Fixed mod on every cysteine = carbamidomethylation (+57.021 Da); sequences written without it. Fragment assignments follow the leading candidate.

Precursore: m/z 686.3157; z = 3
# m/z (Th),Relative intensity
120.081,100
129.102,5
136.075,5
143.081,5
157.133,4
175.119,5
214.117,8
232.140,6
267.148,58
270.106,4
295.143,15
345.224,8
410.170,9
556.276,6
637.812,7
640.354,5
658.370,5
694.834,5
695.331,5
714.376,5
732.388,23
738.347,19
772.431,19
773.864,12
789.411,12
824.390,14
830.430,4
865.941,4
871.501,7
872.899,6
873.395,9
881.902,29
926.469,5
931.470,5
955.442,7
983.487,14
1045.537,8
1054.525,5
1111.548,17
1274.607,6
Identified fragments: 175.119 (y1 +R) | 232.140 (y2 +G) | 345.224 (y3 +L) | 789.411 (y7) | 926.469 (y8 +H) | 983.487 (y9 +G) | 1054.525 (y10 +A) | 1111.548 (y11 +G) | 556.276 (y11²⁺) | 1274.607 (y12 +Y) | 637.812 (y12²⁺) | 694.834 (y13²⁺ +N) | 738.347 (y14²⁺ +S) | 773.864 (y15²⁺ +A) | 824.390 (y16²⁺ +T) | 881.902 (y17²⁺ +D) | 955.442 (y18²⁺ +F) | 295.143 (b2 +FF) | 410.170 (b3 +D) | 872.899 (y17-H2O²⁺) | 873.395 (y17-NH3²⁺) | 267.148 (a2) | 120.081 (immonium F) | 136.075 (immonium Y) | 695.331 (y13²⁺+i)
Rank 1: FFDTASNYGAGHSEEVLGR
Confidence in the match: very strong
Close rivals: none
Theoretical neutral mass: 2055.9286 Da; Precursor error: -1.6 ppm; Matched intensity: 78%; Backbone bonds with an ion: 15 of 18; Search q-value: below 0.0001; Neutral mass: 2055.925 Da; Stretches of unproven order: S13-V16

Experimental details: Peptides were produced with trypsin as the protease. Note that the data were acquired on Orbitrap Exploris 480 with HCD fragmentation.